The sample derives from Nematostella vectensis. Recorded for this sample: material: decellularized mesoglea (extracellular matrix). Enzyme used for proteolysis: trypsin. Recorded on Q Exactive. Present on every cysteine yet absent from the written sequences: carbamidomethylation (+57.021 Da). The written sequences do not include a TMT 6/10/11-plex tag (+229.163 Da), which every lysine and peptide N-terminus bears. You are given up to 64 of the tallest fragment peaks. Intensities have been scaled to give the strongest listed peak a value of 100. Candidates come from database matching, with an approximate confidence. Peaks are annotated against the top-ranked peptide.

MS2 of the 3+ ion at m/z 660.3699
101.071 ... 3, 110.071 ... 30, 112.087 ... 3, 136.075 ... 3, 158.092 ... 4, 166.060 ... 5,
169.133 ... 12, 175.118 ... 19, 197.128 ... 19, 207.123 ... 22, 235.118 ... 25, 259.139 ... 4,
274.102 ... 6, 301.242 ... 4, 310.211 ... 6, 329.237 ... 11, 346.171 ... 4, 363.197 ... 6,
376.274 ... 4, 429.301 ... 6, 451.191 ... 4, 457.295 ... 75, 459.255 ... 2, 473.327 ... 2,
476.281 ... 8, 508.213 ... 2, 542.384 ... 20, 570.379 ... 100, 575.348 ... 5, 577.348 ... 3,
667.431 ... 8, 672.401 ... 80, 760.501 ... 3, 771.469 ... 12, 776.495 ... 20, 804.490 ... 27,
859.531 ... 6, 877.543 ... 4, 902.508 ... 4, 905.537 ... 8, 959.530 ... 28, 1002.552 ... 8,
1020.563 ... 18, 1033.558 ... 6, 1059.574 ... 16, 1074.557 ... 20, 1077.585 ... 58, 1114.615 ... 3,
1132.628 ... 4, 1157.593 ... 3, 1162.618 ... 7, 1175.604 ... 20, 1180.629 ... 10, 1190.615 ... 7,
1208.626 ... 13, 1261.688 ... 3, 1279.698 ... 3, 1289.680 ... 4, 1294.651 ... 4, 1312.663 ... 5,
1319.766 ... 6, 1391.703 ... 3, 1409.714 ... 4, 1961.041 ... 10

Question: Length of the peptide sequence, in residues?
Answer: 16 residues in total.

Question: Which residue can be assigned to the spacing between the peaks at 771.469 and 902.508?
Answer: Subtraction gives 131.039, which matches the residue mass of methionine (M) (131.040).

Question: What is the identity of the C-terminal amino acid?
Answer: Arginine (R)

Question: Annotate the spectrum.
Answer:
175.118: y1 +R
363.197: y3 +ST
476.281: y4 +I
575.348: y5 +V
672.401: y6 +P
771.469: y7 +V
902.508: y8 +M
959.530: y9 +G
1074.557: y10 +D
1175.604: y11 +T
1312.663: y12 +H
1409.714: y13 +P
329.237: b1 +V
457.295: b2 +Q
570.379: b3 +I
667.431: b4 +P
804.490: b5 +H
905.537: b6 +T
1020.563: b7 +D
1077.585: b8 +G
1208.626: b9 +M
158.092: y1-NH3
259.139: y2-NH3
346.171: y3-NH3
459.255: y4-NH3
1157.593: y11-H2O
1294.651: y12-H2O
1391.703: y13-H2O
1002.552: b7-H2O
1059.574: b8-H2O
1190.615: b9-H2O
1289.680: b10-H2O
301.242: a1
429.301: a2
542.384: a3
776.495: a5
877.543: a6
1180.629: a9
169.133: internal-VP-CO
197.128: internal-VP
207.123: internal-PH-CO
235.118: internal-PH
274.102: internal-TDG
310.211: internal-PVI
451.191: internal-PHTD
508.213: internal-PHTDG
101.071: imm Q
110.071: imm H
112.087: imm R-NH3

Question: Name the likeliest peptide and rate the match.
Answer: VQIPHTDGMVPVISTR
Conf.: very high, 99%